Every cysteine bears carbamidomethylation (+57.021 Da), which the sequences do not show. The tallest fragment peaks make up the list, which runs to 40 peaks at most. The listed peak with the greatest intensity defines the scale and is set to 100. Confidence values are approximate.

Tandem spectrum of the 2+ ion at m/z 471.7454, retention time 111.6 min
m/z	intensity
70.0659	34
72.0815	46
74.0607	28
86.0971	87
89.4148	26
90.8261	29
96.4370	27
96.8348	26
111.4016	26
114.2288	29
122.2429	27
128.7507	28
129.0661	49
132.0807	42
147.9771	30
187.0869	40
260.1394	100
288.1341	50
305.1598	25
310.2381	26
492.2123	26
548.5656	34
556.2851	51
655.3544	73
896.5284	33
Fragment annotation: 556.2851 [y4]; 655.3544 [y5 +V]; 288.1341 [b2 +TW]; 305.1598 [y2-17]; 74.0607 [a1]; 260.1394 [a2]; 72.0815 [immonium V]
Possible identities:
1. TWVSFFR - 0.90
Modified residues: none; Molecular formula: C47H63N11O10; Precursor mass error: +0.3 ppm; Backbone bonds with an ion: 2 of 6; Protein match: Amine oxidase (AOC3, A0A671UNM2); Location: 273-279; Organism: Sparus aurata; Order not shown by the fragments: T1-W2, S4-R7

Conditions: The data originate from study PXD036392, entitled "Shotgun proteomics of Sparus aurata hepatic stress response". Sample from Sparus aurata. The sample: material: liver; trial: net handling; time: 45 days. Peptides were produced with trypsin as the protease. Data were collected on Q Exactive.